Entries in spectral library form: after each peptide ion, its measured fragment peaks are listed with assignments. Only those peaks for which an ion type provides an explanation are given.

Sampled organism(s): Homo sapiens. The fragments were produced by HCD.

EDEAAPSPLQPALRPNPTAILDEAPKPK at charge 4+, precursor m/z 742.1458
129.102  15 = y1-H2O | 157.097  8 = internal-PS-CO | 167.082  6 = internal-PS-H2O | 183.149  24 = internal-PL-CO | 185.092  9 = internal-PS |
201.087  39 = internal-EA | 211.144  19 = internal-PL | 217.081  5 = a2 | 226.154  37 = y2-H2O | 227.066  27 = b2-H2O |
244.165  16 = y2 | 245.077  24 = b2 | 272.124  5 = internal-EAA | 298.103  9 = internal-DEA-H2O | 316.113  32 = internal-DEA |
339.202  35 = internal-PLQ | 356.108  30 = b3-H2O | 374.118  8 = b3 | 387.152  7 = internal-DEAA | 395.228  7 = internal-PSPL |
426.234  5 = internal-SPLQ | 427.145  26 = b4-H2O | 445.156  6 = b4 | 469.313  15 = y4 | 498.184  7 = b5-H2O |
516.194  7 = b5 | 523.288  11 = internal-PSPLQ | 540.349  13 = y5 | 669.391  16 = y6 | 756.099  13 = y21+++ |
784.417  11 = y7 | 817.456  7 = y23+++ | 897.505  10 = y8 | 955.545  6 = y18-H2O++ | 964.552  100 = y18++ |
1010.584  5 = y9 | 1019.571  6 = y19-H2O++ | 1020.081  13 = y19-H2O++ isotope | 1028.580  13 = y19++ | 1085.122  6 = y20++ |
1133.646  16 = y21++
Probability: 99%

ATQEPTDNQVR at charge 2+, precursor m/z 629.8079
145.098  3 = a2 | 155.083  8 = b2-H2O | 173.093  4 = b2 | 175.120  4 = y1 | 212.104  4 = internal-TQ-H2O |
230.115  8 = internal-TQ | 240.099  6 = internal-QE-H2O | 258.110  12 = internal-QE | 274.190  2 = y2 | 283.142  14 = b3-H2O |
301.153  6 = b3 | 359.159  3 = internal-TQE | 402.199  2 = a4 | 412.185  3 = b4-H2O | 413.172  1 = b4-NH3 |
415.214  16 = y7++ | 430.196  8 = b4 | 516.292  12 = y4 | 534.761  11 = y9-H2O++ | 620.806  2 = parent-H2O++ |
732.370  5 = y6 | 811.411  2 = y7-H2O | 812.399  3 = y7-NH3 | 829.421  100 = y7 | 940.454  4 = y8-H2O |
958.465  24 = y8 | 1069.499  5 = y9-NH3 | 1086.530  5 = y9
Probability: 99%

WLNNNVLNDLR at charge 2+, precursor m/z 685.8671
159.094  14 = W immonium | 175.121  21 = y1 | 229.095  3 = internal-NN | 271.179  3 = y2-NH3 | 272.179  16 = a2 |
288.206  100 = y2 | 300.175  4 = b2 | 403.233  9 = y3 | 500.255  4 = y4-NH3 | 517.278  12 = y4 |
630.364  27 = y5 | 642.302  3 = b5 | 729.433  25 = y6 | 843.476  25 = y7 | 957.517  16 = y8 |
1054.542  7 = y9-NH3 | 1071.575  22 = y9 | 1184.651  4 = y10
Probability: 99%

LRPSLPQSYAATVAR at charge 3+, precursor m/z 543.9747
136.076  33 = Y immonium | 158.093  4 = y1-NH3 | 167.081  5 = internal-PS-H2O | 175.119  18 = y1 | 185.091  5 = internal-PS |
198.124  4 = internal-PQ-CO | 207.113  6 = internal-YA-CO | 223.108  14 = internal-SY-CO | 226.119  32 = internal-PQ | 229.129  8 = y2-NH3 |
235.108  4 = internal-YA | 246.156  7 = y2 | 251.103  4 = internal-SY | 253.166  26 = b2-NH3 | 270.192  19 = b2 |
295.140  13 = internal-PQS-H2O | 313.151  7 = internal-PQS | 332.710  10 = b6++ | 345.225  10 = y3 | 396.739  4 = b7++ |
431.252  9 = b8-H2O++ | 436.267  5 = b4-H2O | 440.255  5 = b8++ | 446.273  32 = y4 | 454.277  15 = b4 |
499.295  7 = y5-H2O | 512.781  5 = b9-H2O++ | 517.310  64 = y5 | 523.769  5 = y10-NH3++ | 539.367  52 = a5 |
549.351  4 = b5-H2O | 567.362  100 = b5 | 570.334  8 = y6-H2O | 588.347  73 = y6 | 751.410  21 = y7 |
764.480  3 = a7 | 792.472  11 = b7 | 820.432  5 = y8-H2O | 838.442  36 = y8 | 861.494  16 = b8-H2O |
879.503  8 = b8 | 948.494  3 = y9-H2O | 949.474  6 = y9-NH3 | 966.498  4 = y9
Probability: 99%